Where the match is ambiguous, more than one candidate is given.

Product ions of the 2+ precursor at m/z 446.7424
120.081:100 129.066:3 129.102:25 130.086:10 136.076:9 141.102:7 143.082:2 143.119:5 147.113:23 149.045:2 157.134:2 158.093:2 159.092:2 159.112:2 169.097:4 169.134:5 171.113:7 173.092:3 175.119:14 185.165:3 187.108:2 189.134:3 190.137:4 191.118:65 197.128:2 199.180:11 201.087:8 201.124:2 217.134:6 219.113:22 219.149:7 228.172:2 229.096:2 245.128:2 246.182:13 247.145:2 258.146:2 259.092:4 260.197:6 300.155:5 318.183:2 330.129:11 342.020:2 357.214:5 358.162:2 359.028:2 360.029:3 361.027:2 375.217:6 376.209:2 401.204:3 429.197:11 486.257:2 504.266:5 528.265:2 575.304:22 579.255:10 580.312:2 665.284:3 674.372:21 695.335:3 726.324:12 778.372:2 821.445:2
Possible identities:
1) AFVAEEVK - 0.99
PTMs: none | Monoisotopic mass: 891.4702 Da | Matched intensity: 72% | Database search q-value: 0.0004 | Observed mass: 891.470 Da
Peak labels:
120.081 100 imm(F)
129.066 3 ?
129.102 25 y1-H2O+
130.086 10 y1-NH3+
136.076 9 ?
141.102 7 ?
143.082 2 ?
143.119 5 int. VA-CO
147.113 23 y1+
149.045 2 ?
157.134 2 ?
158.093 2 ?
159.092 2 ?
159.112 2 ?
169.097 4 ?
169.134 5 ?
171.113 7 int. VA
173.092 3 int. AE-CO
175.119 14 ?
185.165 3 ?
187.108 2 ?
189.134 3 ?
190.137 4 ?
191.118 65 a2+
197.128 2 ?
199.180 11 ?
201.087 8 int. AE
201.124 2 ?
217.134 6 ?
219.113 22 b2+
219.149 7 int. FV-CO
228.172 2 y2-H2O+
229.096 2 ?
245.128 2 ?
246.182 13 y2+
247.145 2 int. FV
258.146 2 ?
259.092 4 int. EE
260.197 6 ?
300.155 5 int. VAE
318.183 2 b3+
330.129 11 int. AEE
342.020 2 ?
357.214 5 y3-H2O+
358.162 2 int. EEV
359.028 2 ?
360.029 3 ?
361.027 2 ?
375.217 6 ?
376.209 2 ?
401.204 3 ?
429.197 11 int. VAEE
486.257 2 y4-H2O+
504.266 5 y4+
528.265 2 ?
575.304 22 y5+
579.255 10 ?
580.312 2 ?
665.284 3 ?
674.372 21 y6+
695.335 3 ?
726.324 12 ?
778.372 2 ?
821.445 2 y7+

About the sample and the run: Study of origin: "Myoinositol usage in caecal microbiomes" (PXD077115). The sample material stems from Gallus gallus. Experimental condition: material: enrichment culture cell pellet from caecal digesta; treatment: 13C-labelled myo-inositol, 1 mM; dose: 1 mM; time: 8 hour incubation; medium: anaerobic minimal medium, 39 °C. Proteolysis: trypsin. Fragment spectra were generated by HCD and measured on Q Exactive HF.